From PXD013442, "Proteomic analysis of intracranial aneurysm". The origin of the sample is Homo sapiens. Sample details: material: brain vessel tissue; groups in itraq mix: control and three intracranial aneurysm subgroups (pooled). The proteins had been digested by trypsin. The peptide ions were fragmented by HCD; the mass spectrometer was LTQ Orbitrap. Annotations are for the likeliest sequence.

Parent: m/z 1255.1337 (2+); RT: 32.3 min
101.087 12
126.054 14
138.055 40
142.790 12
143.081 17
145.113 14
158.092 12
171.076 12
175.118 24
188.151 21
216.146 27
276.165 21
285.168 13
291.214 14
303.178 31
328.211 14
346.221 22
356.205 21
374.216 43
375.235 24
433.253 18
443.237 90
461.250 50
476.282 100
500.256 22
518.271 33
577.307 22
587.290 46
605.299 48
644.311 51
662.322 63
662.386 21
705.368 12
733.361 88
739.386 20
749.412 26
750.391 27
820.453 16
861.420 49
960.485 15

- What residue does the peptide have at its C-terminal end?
  R, that is, arginine.

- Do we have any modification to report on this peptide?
  Yes, this peptide carries an iTRAQ 4-plex tag on the N-terminus.

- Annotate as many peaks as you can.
  476.282 → y4
443.237 → b4-18
733.361 → b8
662.322 → b7
644.311 → b7-18
461.250 → b4
861.420 → b9
605.299 → b6
587.290 → b6-18
374.216 → b3
518.271 → b5
303.178 → b2
216.146 → b1
749.412 → y7
175.118 → y1
375.235 → y3
346.221 → a3
500.256 → b5-18
577.307 → a6
276.165 → y2
356.205 → b3-18
188.151 → a1
662.386 → y6
433.253 → a4
820.453 → y8
960.485 → b10
285.168 → b2-18
705.368 → a8
158.092 → y1-17

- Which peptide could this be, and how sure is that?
  - (itraq4)-ASASGSGAQVGGPISSGSSASSVTVTR	very high

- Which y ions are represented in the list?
  y1, y2, y3, y4, y6, y7 and y8.

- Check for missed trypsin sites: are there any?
  No missed sites.